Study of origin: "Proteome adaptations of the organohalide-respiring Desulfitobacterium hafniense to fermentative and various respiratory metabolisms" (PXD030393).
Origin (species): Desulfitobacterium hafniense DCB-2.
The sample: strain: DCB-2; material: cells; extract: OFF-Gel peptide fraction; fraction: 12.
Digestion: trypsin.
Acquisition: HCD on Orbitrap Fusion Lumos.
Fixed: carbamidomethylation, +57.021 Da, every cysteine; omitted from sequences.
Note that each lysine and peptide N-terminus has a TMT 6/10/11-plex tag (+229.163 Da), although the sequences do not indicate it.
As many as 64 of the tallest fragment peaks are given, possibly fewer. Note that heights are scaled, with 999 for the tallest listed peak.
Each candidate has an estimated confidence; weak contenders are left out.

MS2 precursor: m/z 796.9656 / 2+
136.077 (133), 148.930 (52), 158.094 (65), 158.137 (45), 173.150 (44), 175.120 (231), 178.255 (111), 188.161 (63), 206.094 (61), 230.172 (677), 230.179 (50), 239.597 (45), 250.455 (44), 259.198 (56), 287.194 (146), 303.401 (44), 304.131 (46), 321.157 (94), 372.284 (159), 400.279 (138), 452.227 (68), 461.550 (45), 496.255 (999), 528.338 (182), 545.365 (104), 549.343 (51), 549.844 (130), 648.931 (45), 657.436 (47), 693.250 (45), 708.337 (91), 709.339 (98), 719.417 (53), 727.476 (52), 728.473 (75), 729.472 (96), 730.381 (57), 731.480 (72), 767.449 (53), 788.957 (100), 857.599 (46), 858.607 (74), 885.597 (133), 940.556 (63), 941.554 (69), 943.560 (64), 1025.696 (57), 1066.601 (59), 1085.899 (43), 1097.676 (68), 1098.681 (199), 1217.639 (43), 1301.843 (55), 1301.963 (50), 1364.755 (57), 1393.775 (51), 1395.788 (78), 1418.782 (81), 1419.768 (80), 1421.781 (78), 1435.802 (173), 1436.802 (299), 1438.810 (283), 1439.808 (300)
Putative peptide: GIQKPDGTYR
Confidence: 98%
Alternative assignments: nothing close
Chemical formula: C65[13C]8H119N17[15N]2O20 | Theoretical neutral mass: 1591.9088 Da | Mass error: +4.9 ppm | Explained intensity: 45% | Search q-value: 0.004 | From protein: Aldehyde oxidase and xanthine dehydrogenase molybdopterin binding (Dhaf_3146, B8G1B6) | Residues: 718-727 | Order not shown by the fragments: P5-D6, G7-Y9
Fragment matches: y4+ 496.255 | whole tag 230.172 | y1+ 175.120 | b3+ 528.338 | a2+ 372.284 | b1+ 287.194 | b2+ 400.279 | imm Y 136.077 | b4+ 885.597 | y2-NH3+ 321.157 | y6+ 708.337 | b6+ 1097.676 | y1-NH3+ 158.094 | a1+ 259.198 | b6++ 549.343 | a4+ 857.599